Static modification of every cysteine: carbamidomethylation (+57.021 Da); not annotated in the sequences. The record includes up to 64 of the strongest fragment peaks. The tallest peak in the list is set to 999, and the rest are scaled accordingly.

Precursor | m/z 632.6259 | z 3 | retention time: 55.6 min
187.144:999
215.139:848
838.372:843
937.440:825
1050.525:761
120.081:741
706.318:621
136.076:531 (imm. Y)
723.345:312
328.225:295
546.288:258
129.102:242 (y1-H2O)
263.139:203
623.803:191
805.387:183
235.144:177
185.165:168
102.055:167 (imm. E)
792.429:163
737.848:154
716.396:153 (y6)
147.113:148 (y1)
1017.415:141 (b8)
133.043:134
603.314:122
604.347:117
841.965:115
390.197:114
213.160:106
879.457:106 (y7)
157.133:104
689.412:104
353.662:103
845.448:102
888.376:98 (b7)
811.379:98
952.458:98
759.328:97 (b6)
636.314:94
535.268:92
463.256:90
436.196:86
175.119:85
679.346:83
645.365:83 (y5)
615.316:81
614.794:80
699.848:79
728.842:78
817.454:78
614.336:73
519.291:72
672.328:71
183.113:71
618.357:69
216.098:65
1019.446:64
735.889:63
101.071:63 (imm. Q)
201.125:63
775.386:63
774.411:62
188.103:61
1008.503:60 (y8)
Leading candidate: HLEYTDEEYAQELQK (90%)
Modified residues: none | Calculated monoisotopic mass: 1894.8585 Da | Precursor error: -1.4 ppm | Backbone bonds with an ion: 6 of 14 | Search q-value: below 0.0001
Looks chimeric with: TIIVDSTVTCR, charge 2, m/z 632.83; its peaks: y1 = 175.119 | b2 = 215.139 | b3 = 328.225 | y3 = 436.196 | y4 = 535.268 | y5 = 636.314 | y6 = 723.345 | y7 = 838.372 | y8 = 937.440 | y9 = 1050.525

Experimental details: Proteolysis: trypsin. Spectra were recorded on Orbitrap Exploris 480 using HCD fragmentation.